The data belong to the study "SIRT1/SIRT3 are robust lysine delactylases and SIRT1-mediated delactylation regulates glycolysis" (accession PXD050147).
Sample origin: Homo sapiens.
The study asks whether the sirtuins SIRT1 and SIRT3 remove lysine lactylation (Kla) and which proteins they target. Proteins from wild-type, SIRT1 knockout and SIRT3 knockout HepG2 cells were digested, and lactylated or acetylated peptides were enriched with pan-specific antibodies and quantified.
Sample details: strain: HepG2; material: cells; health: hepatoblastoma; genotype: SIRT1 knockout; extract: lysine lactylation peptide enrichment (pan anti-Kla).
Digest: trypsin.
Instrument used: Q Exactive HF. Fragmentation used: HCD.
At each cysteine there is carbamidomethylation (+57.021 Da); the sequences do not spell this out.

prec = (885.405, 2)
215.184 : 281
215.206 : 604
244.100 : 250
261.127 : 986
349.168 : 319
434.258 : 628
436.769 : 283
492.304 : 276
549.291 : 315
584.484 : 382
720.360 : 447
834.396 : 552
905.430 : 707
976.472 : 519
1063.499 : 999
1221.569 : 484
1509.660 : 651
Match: IM[+15.9949]SSNSASAANGNDSK[+72.0211]K
How sure: 85%
Competing matches: none close
Elemental formula: C68H116N22O31S
Calculated monoisotopic mass: 1768.7898 Da
Explained intensity: 72%
Bonds covered: 9 of 16
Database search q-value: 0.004
Order taken from the database: I1-M2, S3-N5, S6-A7, G12-N13, S15-K17
Peak labels: y3 (434.258), y4 (549.291), y6 (720.360), y7 (834.396), y8 (905.430), y9 (976.472), y10 (1063.499), y12 (1221.569), y15 (1509.660), b2 (261.127)